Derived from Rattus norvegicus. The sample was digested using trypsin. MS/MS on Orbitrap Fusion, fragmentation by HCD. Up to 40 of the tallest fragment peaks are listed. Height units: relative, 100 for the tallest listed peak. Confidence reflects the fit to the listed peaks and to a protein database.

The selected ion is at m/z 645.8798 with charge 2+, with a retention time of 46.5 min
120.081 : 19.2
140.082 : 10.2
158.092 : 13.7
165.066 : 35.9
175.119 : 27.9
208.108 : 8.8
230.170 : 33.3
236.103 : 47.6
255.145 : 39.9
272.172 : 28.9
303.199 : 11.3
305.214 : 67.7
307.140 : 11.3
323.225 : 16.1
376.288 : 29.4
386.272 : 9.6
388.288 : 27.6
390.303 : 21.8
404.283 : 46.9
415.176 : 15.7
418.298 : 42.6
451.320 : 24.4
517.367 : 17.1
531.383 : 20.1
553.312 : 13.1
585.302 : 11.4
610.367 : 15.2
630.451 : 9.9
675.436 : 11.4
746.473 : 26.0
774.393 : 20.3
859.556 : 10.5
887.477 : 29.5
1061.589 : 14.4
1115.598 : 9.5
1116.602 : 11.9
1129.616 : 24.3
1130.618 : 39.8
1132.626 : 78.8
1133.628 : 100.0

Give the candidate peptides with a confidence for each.
* [TMTpro]-VLGTALC[Carbamidomethyl]PR	confident

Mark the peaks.
305.214 -> cleaved tag | 404.283 -> b1 | 255.145 -> y2-NH3 | 887.477 -> y8 | 376.288 -> a1 | 272.172 -> y2 | 175.119 -> y1 | 746.473 -> b5 | 774.393 -> y7 | 517.367 -> b2 | 415.176 -> y3-NH3 | 158.092 -> y1-NH3 | 675.436 -> b4 | 859.556 -> b6

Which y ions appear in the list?
y1, y2, y7 and y8.

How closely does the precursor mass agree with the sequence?
Referenced to the computed m/z of 645.8798, the error is 0.0 ppm.